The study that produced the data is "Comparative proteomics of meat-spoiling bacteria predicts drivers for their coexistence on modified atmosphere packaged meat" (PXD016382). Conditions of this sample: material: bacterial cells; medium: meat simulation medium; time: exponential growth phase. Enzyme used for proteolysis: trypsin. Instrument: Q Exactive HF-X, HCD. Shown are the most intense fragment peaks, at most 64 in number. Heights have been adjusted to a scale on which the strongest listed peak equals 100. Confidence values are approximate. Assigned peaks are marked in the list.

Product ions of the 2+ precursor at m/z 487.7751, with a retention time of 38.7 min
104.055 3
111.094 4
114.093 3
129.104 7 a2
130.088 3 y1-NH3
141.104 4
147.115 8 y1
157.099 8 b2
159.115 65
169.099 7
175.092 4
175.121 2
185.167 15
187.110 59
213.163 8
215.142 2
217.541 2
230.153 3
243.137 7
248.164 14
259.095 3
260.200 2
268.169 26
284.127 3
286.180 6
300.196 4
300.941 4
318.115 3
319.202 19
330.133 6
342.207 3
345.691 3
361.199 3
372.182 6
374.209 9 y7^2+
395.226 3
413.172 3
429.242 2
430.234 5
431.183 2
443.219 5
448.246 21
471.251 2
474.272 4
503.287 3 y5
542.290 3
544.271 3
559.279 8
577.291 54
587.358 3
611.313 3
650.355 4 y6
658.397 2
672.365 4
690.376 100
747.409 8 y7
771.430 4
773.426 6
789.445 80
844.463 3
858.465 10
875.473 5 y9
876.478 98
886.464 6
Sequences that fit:
#1 VGAPFVEGAK (fairly high)
Mods: none | Chemical formula: C45H71N11O13 | Precursor mass error: +12.7 ppm | Bonds covered: 6 of 9 | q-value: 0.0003 | Organism: Leuconostoc gelidum | Stretches of unproven order: V6-A9
Likely interfering peptide: VSVLEEATK (2+), giving b2 at 187.110, y2 at 248.164, b3 at 286.180, y3 at 319.202, y4 at 448.246, y5 at 577.291, y6 at 690.376, y7 at 789.445, y8 at 876.478